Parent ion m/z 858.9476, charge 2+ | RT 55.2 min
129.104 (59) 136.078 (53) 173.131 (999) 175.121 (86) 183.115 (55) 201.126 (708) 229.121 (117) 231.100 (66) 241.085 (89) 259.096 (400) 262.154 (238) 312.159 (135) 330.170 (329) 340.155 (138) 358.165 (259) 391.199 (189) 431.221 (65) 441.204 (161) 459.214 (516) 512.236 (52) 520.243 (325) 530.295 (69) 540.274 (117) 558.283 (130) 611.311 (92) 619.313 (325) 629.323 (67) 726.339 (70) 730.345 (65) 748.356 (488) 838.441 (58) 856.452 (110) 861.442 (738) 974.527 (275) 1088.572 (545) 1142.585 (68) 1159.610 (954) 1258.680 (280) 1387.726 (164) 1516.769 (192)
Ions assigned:
ion	m/z
a_2+	173.131
y_1+	175.121
b_2-H2O+	183.115
b_2+	201.126
internal VE	229.121
internal EE-CO	231.100
internal EE-H2O	241.085
internal EE	259.096
y_2+	262.154
b_3-H2O+	312.159
b_3+	330.170
internal VEE-H2O	340.155
internal VEE	358.165
y_3+	391.199
y_7++	431.221
b_4-H2O+	441.204
b_4+	459.214
y_4+	520.243
b_5-H2O+	540.274
b_5+	558.283
b_6-H2O+	611.311
y_5+	619.313
b_6+	629.323
b_7-NH3+	726.339
y_6-H2O+	730.345
y_6+	748.356
b_8-H2O+	838.441
b_8+	856.452
y_7+	861.442
y_8+	974.527
y_9+	1088.572
y_10-NH3+	1142.585
y_10+	1159.610
y_11+	1258.680
y_12+	1387.726
y_13+	1516.769
Top hit: TVEEVANLLEVEESR - 0.99
Modifications: none
Intensity explained: 98%
Bond coverage: 13 of 14
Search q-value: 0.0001
Source protein: Proline--tRNA ligase (proS, A0AAW9JR97)
Protein positions: 262-276
Measured neutral mass: 1715.881 Da

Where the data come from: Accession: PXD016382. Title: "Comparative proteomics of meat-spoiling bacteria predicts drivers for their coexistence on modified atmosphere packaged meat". The sample: material: bacterial cells; medium: meat simulation medium; time: exponential growth phase. Digestion enzyme: trypsin. Run on Q Exactive HF-X, fragmented with HCD.